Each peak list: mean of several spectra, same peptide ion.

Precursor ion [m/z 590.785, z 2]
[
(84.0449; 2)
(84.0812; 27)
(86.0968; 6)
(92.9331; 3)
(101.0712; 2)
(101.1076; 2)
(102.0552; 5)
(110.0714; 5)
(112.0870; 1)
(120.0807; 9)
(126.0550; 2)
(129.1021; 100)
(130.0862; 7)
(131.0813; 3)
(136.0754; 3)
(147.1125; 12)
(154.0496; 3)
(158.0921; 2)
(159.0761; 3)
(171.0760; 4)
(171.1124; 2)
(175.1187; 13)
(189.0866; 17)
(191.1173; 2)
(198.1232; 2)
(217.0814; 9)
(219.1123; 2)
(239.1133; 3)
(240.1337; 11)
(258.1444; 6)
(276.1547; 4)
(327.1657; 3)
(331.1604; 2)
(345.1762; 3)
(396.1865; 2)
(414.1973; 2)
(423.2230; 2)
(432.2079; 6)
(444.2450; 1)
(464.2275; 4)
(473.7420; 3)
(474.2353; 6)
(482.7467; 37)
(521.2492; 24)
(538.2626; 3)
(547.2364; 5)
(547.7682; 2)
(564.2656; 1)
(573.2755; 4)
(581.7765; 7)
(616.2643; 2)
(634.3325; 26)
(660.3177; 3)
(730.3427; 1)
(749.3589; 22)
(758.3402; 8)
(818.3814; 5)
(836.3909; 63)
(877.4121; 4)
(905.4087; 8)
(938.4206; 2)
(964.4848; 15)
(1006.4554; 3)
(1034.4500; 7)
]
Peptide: SEKSDLGGTMR
Est. probability: 99%
Elemental formula: C46H81N15O19S | Calculated monoisotopic mass: 1179.5554 Da | Explained intensity: 63% | Cleavages seen: 7 of 10 | Organism: Escherichia coli
Assigned peaks: 84.0449 -> E-18 immonium; 84.0812 -> K-17 immonium; 86.0968 -> L/I immonium; 101.1076 -> K immonium; 102.0552 -> E immonium; 112.0870 -> R-17 immonium; 131.0813 -> internal GT-28; 158.0921 -> y1-17; 159.0761 -> internal GT; 171.1124 -> internal LG; 175.1187 -> y1; 189.0866 -> a2; 217.0814 -> b2; 240.1337 -> internal EK-18; 258.1444 -> internal EK; 327.1657 -> b3-18; 331.1604 -> internal KSD; 345.1762 -> b3; 414.1973 -> b4-18; 432.2079 -> b4; 444.2450 -> internal KSDL; 464.2275 -> y4; 473.7420 -> y9-18(2+); 474.2353 -> y9-17(2+); 482.7467 -> y9(2+); 521.2492 -> y5; 538.2626 -> y10-18(2+); 547.2364 -> b5; 581.7765 -> parent-18(2+); 634.3325 -> y6; 660.3177 -> b6; 749.3589 -> y7; 818.3814 -> y8-18; 836.3909 -> y8; 964.4848 -> y9; 1006.4554 -> b10

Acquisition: Sample source (organism): Escherichia coli. The peptide ions were fragmented by HCD.